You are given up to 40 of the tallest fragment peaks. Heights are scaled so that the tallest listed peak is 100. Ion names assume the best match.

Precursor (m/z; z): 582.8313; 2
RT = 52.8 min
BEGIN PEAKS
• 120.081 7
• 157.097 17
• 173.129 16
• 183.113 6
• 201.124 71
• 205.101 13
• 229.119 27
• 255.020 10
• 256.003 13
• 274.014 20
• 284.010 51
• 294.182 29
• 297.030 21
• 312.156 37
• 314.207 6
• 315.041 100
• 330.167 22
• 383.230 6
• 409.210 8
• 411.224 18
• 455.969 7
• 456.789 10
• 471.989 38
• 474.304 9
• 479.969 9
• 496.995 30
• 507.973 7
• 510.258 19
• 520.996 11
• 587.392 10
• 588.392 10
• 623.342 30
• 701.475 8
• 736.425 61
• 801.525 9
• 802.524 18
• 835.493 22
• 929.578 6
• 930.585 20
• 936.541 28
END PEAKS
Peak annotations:
* 294.182 = y2 +FK
* 409.210 = y3 +D
* 510.258 = y4 +T
* 623.342 = y5 +I
* 736.425 = y6 +I
* 835.493 = y7 +V
* 936.541 = y8 +T
* 229.119 = b2 +DL
* 330.167 = b3 +T
* 312.156 = b3-H2O
* 411.224 = b4-H2O
* 201.124 = a2
* 314.207 = int(LTV)
* 120.081 = imm(F)
ID: DLTVIITDFK
Reliability: confident
PTMs: none
Molecular formula: C54H89N11O17
Bond coverage: 7 of 9
Protein match: YY1-associated factor 2 (YAF2, Q8IY57)
Position in protein: 122-131
Organism: Homo sapiens

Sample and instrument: Biological source: Homo sapiens. Fragmentation was carried out by HCD.